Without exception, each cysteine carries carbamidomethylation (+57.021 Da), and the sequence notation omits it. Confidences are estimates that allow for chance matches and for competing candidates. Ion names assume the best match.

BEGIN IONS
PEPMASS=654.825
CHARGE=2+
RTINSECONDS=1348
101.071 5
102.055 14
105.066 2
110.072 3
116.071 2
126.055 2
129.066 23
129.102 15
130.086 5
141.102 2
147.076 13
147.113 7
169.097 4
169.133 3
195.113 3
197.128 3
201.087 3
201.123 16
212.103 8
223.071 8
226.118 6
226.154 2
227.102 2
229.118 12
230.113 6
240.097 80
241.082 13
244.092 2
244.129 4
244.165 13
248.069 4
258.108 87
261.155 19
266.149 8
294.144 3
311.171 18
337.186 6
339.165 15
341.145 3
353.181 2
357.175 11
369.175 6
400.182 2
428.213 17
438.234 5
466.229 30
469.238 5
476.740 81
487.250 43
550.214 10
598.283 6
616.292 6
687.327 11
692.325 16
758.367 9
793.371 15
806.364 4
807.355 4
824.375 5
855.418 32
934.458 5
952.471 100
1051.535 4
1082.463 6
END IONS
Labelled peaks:
101.071: imm(Q)
102.055: a1
129.102: y1-H2O
130.086: y1-NH3
141.102: internal-PA-CO
147.113: y1
169.097: internal-PA
169.133: internal-VP-CO
195.113: internal-PP
197.128: internal-VP
201.087: internal-AE
227.102: internal-EP
230.113: a2
240.097: b2-H2O
241.082: b2-NH3
244.092: internal-EN
244.129: y2-NH3
258.108: b2
261.155: y2
266.149: internal-PPA
337.186: internal-PPAA
339.165: b3-H2O
341.145: internal-PEN
357.175: b3
369.175: internal-PAAE
428.213: y8^2
466.229: internal-PPAAE
469.238: y4-H2O
476.740: y9^2
487.250: y4
598.283: y5-H2O
616.292: y5
687.327: y6
758.367: y7
855.418: y8
934.458: y9-H2O
952.471: y9
1051.535: y10
Peptide candidates:
1. EQVPPAAEPENK [very high, 99%]
PTMs: none; Molecular formula: C56H89N15O21; Bonds covered: 9 of 11; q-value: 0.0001; Protein: Transmembrane protein 214 (TMEM214, A0A671U0S2); Order not shown by the fragments: E1-Q2, P9-E10

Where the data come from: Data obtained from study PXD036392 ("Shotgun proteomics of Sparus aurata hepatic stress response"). The sample is from Sparus aurata. The sample: material: liver; trial: net handling; time: 45 days. enzyme=trypsin. For these measurements the instrument was Q Exactive.